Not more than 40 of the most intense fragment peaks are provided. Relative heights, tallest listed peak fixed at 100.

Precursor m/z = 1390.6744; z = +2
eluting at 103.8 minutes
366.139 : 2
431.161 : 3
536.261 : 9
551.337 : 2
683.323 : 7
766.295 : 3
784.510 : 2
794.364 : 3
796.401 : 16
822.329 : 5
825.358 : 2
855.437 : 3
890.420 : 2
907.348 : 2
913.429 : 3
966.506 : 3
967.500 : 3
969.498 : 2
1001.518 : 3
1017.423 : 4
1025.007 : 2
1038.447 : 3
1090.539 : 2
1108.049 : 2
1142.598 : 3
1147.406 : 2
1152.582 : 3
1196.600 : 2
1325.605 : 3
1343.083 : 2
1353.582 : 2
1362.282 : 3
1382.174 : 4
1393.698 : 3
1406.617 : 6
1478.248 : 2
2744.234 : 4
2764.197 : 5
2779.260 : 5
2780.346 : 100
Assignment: FDTLC(+71.04)DLYDTLTITQAVIFC(+71.04)NTK (prob. 0.60)
Neutral mass: 2779.334 Da
Fragment ions:
- 683.323: y5
- 796.401: y6
- 966.506: y8
- 1152.582: y19(2+)
- 766.295: b6
- 1353.582: b11-18
- 1382.174: precursor-17(2+)
- 2780.346: precursor

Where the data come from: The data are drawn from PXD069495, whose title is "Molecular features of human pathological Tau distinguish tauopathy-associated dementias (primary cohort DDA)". The sample derives from Homo sapiens. The sample: material: cerebral cortex; clinical group: chronic traumatic encephalopathy; extract: sarkosyl-insoluble fraction. Proteolytic enzyme: trypsin. Recorded on timsTOF Pro.